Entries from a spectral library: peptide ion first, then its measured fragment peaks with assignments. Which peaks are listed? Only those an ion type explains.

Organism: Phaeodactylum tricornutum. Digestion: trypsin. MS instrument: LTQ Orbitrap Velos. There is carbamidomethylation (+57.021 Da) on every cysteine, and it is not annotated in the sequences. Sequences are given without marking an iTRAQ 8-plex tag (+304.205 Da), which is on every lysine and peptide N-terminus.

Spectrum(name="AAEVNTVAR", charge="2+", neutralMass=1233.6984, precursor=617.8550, ions=[(112.087, 12, "Imm-R-NH3"), (175.119, 100, "y1"), (229.130, 13, "y2-NH3"), (246.156, 13, "y2"), (345.224, 10, "y3"), (348.252, 11, "a1"), (376.246, 53, "b1"), (446.278, 10, "y4"), (447.283, 18, "b2"), (543.288, 10, "y5-NH3"), (560.316, 17, "y5"), (576.326, 41, "b3"), (659.385, 38, "y6"), (675.394, 15, "b4"), (788.425, 20, "y7"), (789.434, 25, "b5"), (859.464, 44, "y8")])
Confidence in the match: confident

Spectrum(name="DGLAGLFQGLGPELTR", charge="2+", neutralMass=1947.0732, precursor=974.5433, ions=[(112.087, 8, "Imm-R-NH3"), (155.081, 10, "internal GP"), (158.091, 10, "y1-NH3"), (175.119, 64, "y1"), (199.108, 8, "internal PE-CO"), (227.103, 21, "internal PE"), (259.140, 9, "y2-NH3"), (276.136, 11, "internal FQ"), (276.166, 13, "y2"), (284.124, 26, "internal GPE"), (333.156, 7, "internal FQG"), (340.187, 10, "internal PEL"), (389.250, 27, "y3"), (397.207, 8, "internal LGPE"), (420.237, 100, "b1"), (477.259, 59, "b2"), (562.349, 45, "a3"), (590.343, 38, "b3"), (598.322, 11, "y5-NH3"), (615.348, 15, "y5"), (655.339, 24, "y6-NH3"), (661.380, 26, "b4"), (672.367, 25, "y6"), (718.401, 35, "b5"), (785.455, 9, "y7"), (803.495, 14, "a6"), (831.486, 25, "b6"), (842.476, 24, "y8"), (970.533, 16, "y9"), (978.561, 14, "b7"), (1106.602, 9, "b8"), (1117.602, 31, "y10"), (1163.646, 10, "b9"), (1230.678, 10, "y11"), (1287.703, 41, "y12"), (1358.739, 36, "y13"), (1471.830, 13, "y14"), (1528.847, 66, "y15")])
Confidence in the match: confident

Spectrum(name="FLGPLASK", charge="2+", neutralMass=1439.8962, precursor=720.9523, ions=[(127.086, 3, "internal GP-CO"), (155.081, 6, "internal GP"), (183.149, 7, "internal PL-CO"), (211.144, 4, "internal PL"), (268.166, 8, "internal LGP"), (282.180, 4, "internal PLA"), (305.209, 23, "whole tag"), (339.200, 3, "internal GPLA"), (424.283, 31, "a1"), (451.317, 23, "y1"), (452.278, 100, "b1"), (537.368, 12, "a2"), (538.347, 23, "y2"), (565.362, 29, "b2"), (609.383, 17, "y3"), (622.383, 34, "b3"), (804.521, 11, "a5"), (819.518, 17, "y5"), (832.522, 13, "b5"), (858.535, 3, "y6-H2O"), (876.541, 22, "y6"), (903.557, 7, "b6"), (989.626, 12, "y7")])
Confidence in the match: confident

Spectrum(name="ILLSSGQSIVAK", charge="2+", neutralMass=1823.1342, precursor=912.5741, ions=[(201.122, 4, "internal LS"), (227.175, 13, "internal LL"), (273.119, 4, "internal SGQ"), (305.210, 31, "whole tag"), (360.151, 4, "internal SSGQ"), (390.299, 14, "a1"), (418.293, 100, "b1"), (451.315, 36, "y1"), (503.381, 8, "a2"), (522.351, 27, "y2"), (531.377, 56, "b2"), (616.463, 6, "a3"), (621.422, 18, "y3"), (644.462, 25, "b3"), (713.485, 6, "b4-H2O"), (731.494, 10, "b4"), (734.501, 6, "y4"), (800.525, 3, "b5-H2O"), (818.521, 4, "b5"), (821.538, 7, "y5"), (875.558, 4, "b6"), (1003.610, 9, "b7"), (1072.632, 9, "b8-H2O"), (1090.640, 13, "b8"), (1180.677, 7, "y9"), (1185.709, 5, "b9-H2O"), (1203.717, 5, "b9"), (1302.792, 4, "b10"), (1303.793, 4, "b10 iso1"), (1406.852, 4, "y11")])
Confidence in the match: confident

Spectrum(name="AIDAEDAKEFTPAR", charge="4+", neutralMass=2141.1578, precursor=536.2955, ions=[(102.055, 24, "Imm-E"), (175.119, 15, "y1"), (187.071, 9, "internal DA"), (199.108, 14, "internal TP"), (201.088, 8, "internal AE"), (229.118, 15, "internal ID"), (245.076, 7, "internal ED"), (305.209, 35, "whole tag"), (316.114, 9, "internal DAE"), (326.183, 8, "y3-NH3"), (343.209, 34, "y3"), (376.245, 100, "b1"), (431.139, 8, "internal DAED"), (444.257, 35, "y4"), (489.331, 36, "b2"), (576.837, 39, "y7^2"), (591.324, 39, "y5"), (604.357, 71, "b3"), (612.354, 34, "y8^2"), (619.366, 11, "internal DAK"), (660.859, 7, "y9-H2O^2"), (669.868, 58, "y9^2"), (675.394, 32, "b4"), (711.902, 15, "b8^2"), (720.367, 48, "y6"), (725.387, 9, "y10-H2O^2"), (734.389, 24, "y10^2"), (769.906, 22, "y11^2"), (776.425, 13, "b9^2"), (804.433, 8, "b5"), (818.418, 8, "y12-H2O^2"), (827.421, 29, "y12^2"), (827.922, 33, "y12^2 iso1"), (919.469, 21, "b6")])
Confidence in the match: confident

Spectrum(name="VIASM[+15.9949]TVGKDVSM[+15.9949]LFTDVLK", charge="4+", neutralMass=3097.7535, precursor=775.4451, ions=[(187.107, 5, "internal VS"), (282.701, 8, "y2^2"), (305.209, 12, "whole tag"), (404.278, 14, "b1"), (451.315, 91, "y1"), (517.363, 11, "b2"), (564.399, 100, "y2"), (588.398, 10, "b3"), (605.352, 5, "internal GKD"), (663.467, 24, "y3"), (675.428, 6, "b4"), (756.455, 16, "b9^2"), (771.190, 16, "prec-NH3^4"), (771.447, 8, "prec-NH3^4 iso1"), (778.493, 30, "y4"), (813.969, 21, "b10^2"), (822.472, 8, "b5"), (863.502, 33, "b11^2"), (879.542, 45, "y5"), (905.513, 6, "b6-H2O"), (907.025, 12, "b12^2"), (923.513, 9, "b6"), (972.036, 8, "b13-NH3^2"), (980.535, 42, "b13^2"), (1022.595, 6, "b7"), (1026.611, 12, "y6"), (1037.077, 45, "b14^2"), (1110.615, 11, "b15^2"), (1218.653, 22, "b17^2"), (1268.195, 5, "b18^2")])
Confidence in the match: confident